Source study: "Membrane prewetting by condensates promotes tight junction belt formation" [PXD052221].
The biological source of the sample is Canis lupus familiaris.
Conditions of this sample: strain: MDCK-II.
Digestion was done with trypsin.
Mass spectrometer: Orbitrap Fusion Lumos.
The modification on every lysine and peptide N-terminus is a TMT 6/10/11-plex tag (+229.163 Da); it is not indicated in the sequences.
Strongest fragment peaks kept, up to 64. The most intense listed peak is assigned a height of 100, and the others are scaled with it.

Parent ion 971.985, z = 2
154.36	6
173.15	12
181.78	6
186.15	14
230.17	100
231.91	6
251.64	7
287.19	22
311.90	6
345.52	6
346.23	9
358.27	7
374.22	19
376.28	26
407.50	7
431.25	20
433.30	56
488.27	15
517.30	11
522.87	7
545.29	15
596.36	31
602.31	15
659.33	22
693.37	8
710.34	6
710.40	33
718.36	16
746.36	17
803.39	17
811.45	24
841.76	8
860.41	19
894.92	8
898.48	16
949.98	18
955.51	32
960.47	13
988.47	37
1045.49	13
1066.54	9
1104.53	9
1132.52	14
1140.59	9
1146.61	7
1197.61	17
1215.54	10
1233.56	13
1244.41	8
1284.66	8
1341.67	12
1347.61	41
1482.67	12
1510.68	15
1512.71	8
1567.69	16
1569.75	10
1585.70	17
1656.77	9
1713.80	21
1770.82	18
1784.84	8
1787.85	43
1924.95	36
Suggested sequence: GSGGGGGSGGQGSTNYGK (high, 99%)
Elemental formula: C73[13C]8H129N23[15N]2O30
Calculated monoisotopic mass: 1941.9546 Da
Intensity explained: 71%
Backbone bonds with an ion: 17 of 17
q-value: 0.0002
Protein match: Heterogeneous nuclear ribonucleoprotein A/B (HNRNPAB, A0A8C0MDX4)
Location: 254-271
Precursor neutral mass: 1941.955 Da
Stretches of unproven order: none
Annotated peaks:
cleaved tag: 230.17
y2: 433.30
b15: 1347.61
b11: 988.47
y4: 710.40
y7: 955.51
y3: 596.36
y1: 376.28
y5: 811.45
b7: 659.33
b1: 287.19
b3: 431.25
b10: 860.41
b2: 374.22
b9: 803.39
y10: 1197.61
b8: 746.36
y6: 898.48
b17: 1567.69
b6: 602.31
b5: 545.29
b16: 1510.68
b4: 488.27
b13: 1132.52
b12: 1045.49
a11: 960.47
b14: 1233.56
a16: 1482.67
y12: 1341.67
a5: 517.30
y16: 1569.75
a2: 346.23
y9: 1140.59
y17: 1656.77
a13: 1104.53
y8-NH3: 1066.54
y4-NH3: 693.37
y15: 1512.71